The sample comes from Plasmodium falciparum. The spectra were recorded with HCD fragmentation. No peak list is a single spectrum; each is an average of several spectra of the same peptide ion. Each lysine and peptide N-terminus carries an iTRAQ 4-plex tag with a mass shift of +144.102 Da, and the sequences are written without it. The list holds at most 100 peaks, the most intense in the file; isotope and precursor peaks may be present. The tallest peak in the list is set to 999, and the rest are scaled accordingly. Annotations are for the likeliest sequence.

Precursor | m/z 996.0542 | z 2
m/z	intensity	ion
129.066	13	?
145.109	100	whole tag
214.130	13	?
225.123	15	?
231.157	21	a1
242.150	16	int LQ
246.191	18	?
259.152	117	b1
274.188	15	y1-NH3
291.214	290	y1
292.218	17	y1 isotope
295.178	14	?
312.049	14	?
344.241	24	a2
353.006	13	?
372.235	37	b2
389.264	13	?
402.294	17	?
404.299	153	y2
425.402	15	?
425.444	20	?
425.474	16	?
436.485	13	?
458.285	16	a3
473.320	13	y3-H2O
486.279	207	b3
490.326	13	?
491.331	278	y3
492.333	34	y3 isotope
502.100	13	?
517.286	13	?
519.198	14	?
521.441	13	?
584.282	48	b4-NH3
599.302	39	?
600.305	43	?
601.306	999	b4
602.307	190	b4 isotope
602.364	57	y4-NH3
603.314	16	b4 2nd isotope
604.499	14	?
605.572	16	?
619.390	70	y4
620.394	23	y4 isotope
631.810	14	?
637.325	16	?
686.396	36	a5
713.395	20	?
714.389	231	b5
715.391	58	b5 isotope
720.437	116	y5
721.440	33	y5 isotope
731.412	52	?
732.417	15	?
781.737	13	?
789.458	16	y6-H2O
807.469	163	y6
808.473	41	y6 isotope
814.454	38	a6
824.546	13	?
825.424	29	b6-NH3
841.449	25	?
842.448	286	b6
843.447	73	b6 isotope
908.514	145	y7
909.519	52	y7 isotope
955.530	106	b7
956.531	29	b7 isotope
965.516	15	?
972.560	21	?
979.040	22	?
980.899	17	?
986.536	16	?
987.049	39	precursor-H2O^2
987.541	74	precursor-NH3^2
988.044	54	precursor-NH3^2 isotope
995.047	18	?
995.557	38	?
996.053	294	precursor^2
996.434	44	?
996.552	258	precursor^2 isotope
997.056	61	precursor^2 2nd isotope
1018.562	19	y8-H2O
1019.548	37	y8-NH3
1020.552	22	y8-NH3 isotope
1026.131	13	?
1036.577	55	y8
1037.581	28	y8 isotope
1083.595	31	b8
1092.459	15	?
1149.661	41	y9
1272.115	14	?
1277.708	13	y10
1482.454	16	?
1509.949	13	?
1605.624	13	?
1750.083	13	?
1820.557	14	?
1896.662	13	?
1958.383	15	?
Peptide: NINDLQLQTSTQSLK
P(correct): 0.99
Not ruled out: none
Modifications: only the fixed ones | Bond coverage: 14 of 14